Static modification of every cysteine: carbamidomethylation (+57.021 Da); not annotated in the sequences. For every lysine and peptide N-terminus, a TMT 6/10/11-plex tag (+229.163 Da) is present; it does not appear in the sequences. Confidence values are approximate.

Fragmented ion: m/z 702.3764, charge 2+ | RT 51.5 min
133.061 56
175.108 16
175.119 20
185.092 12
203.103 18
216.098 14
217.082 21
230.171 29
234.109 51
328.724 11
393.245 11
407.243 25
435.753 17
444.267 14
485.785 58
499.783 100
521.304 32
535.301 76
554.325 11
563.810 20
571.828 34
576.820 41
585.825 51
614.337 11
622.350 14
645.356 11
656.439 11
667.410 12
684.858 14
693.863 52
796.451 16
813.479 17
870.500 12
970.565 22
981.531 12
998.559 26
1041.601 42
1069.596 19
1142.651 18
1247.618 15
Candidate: RGQIEGQATTN, 0.99
Modifications: only the fixed ones
Elemental formula: C54[13C]4H99N18[15N]O21
Theoretical neutral mass: 1402.7367 Da
Error: +1.1 ppm
Share of listed intensity explained: 72%
Bond coverage: 6 of 10
Organism: Synechococcus elongatus
Specificity: one end was not made by the enzyme
Order not fixed by the main ion series: R1-E5
Ion assignments:
499.783  b7^2
535.301  b8^2
133.061  y1
693.863  precursor-NH3^2
585.825  b9^2
234.109  y2
1041.601  a8
576.820  b9-H2O^2
230.171  whole tag
998.559  b7
407.243  b5^2
970.565  a7
217.082  y2-NH3
1069.596  b8
203.103  TT internal
435.753  b6^2
813.479  b5
175.108  TT-CO internal
796.451  b5-NH3
216.098  y2-H2O
870.500  b6
981.531  b7-NH3
667.410  b4-NH3
185.092  TT-H2O internal
554.325  b3-NH3

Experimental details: The sample under study is from Synechococcus elongatus PCC 7942 = FACHB-805. Recorded for this sample: strain: PCC 7942; time: dawn; extract: soluble supernatant fraction. Proteolytic enzyme: trypsin. Run on Orbitrap Fusion Lumos, fragmented with HCD.